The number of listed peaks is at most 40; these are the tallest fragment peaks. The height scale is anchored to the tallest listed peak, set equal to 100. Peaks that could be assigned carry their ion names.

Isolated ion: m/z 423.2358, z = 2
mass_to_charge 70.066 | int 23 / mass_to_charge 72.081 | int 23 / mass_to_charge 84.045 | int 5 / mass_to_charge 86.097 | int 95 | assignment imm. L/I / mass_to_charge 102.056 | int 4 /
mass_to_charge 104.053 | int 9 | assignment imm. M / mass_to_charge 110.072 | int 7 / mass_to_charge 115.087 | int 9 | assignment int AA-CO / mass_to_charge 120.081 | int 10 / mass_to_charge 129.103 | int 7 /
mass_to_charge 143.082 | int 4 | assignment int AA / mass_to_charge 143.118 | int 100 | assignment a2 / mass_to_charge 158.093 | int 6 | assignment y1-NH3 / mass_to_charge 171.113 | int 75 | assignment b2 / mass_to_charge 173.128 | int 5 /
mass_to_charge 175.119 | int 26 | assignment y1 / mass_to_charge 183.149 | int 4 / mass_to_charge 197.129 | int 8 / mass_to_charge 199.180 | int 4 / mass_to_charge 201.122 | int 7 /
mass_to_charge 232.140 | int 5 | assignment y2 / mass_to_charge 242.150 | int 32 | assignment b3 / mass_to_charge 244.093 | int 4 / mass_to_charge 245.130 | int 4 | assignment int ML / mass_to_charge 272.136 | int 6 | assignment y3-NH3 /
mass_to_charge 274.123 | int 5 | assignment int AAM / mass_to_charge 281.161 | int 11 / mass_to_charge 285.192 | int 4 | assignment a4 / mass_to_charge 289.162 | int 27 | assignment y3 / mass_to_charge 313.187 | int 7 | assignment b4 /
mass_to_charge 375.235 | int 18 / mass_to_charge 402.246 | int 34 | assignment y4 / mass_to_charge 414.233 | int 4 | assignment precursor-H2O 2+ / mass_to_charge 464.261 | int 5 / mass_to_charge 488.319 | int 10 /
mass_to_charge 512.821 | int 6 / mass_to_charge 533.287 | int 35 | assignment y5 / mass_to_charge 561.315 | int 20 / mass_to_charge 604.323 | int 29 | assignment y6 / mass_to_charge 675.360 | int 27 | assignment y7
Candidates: {"GLAAMLGGR": "99%"}
Calculated mass: 844.4589 Da
Precursor error: -2.2 ppm
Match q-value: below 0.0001
Organism: Frankia alni
Measured neutral mass: 844.457 Da

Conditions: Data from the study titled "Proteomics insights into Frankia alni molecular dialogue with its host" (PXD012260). The sample was obtained from Frankia alni ACN14a. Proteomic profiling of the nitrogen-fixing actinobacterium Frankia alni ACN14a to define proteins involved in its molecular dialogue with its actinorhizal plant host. Sample details: strain: ACN14a. The proteins underwent trypsin digestion. Mass spectrometer: Q Exactive.